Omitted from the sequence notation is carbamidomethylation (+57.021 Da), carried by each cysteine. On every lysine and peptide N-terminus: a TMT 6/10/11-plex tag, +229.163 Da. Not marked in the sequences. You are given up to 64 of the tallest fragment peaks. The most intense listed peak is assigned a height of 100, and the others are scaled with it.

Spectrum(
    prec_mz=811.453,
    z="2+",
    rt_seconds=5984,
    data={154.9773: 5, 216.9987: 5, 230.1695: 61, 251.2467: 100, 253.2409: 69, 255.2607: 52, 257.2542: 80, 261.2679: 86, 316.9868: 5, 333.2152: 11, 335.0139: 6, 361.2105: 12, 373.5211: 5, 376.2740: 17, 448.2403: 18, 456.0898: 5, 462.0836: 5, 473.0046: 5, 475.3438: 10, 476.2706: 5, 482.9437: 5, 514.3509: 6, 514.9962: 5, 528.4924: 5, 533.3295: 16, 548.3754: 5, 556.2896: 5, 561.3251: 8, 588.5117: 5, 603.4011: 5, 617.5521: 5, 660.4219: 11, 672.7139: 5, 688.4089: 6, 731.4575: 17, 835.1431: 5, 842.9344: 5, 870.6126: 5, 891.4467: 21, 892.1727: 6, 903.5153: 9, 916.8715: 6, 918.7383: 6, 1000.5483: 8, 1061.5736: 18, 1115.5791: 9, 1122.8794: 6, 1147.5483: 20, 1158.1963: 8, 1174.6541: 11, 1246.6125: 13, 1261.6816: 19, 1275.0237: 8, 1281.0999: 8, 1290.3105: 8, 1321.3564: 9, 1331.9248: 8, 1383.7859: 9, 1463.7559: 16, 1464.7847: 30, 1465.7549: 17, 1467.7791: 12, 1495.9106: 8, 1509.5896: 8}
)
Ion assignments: {"230.1695": "whole tag", "333.2152": "a1+", "361.2105": "b1+", "376.2740": "y1+", "448.2403": "b2+", "475.3438": "y2+", "533.3295": "a3+", "561.3251": "b3+", "603.4011": "y3+", "660.4219": "y4+", "731.4575": "y5+", "891.4467": "b7+", "903.5153": "y7+", "1061.5736": "y9+", "1147.5483": "b10+", "1174.6541": "y10+", "1246.6125": "b11+", "1261.6816": "y11+"}
Candidate: MSIGTGDAGQVK (confident, 99%)
Chemical formula: C63[13C]8H122N16[15N]2O22S
Monoisotopic mass: 1620.8911 Da
Intensity explained: 30%
Bonds covered: 9 of 11
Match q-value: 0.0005

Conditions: Biological source: Mytilus galloprovincialis. The sample: run type: fraction series; material: gills; mixed conditions: control, solvent control (acetone) and TDCPP 10 µg/L at 7 and 28 days; extract: high pH reversed-phase peptide fraction; fraction: fraction 5. Proteins were cut into peptides with trypsin. What were the spectra measured on? LTQ Orbitrap Elite.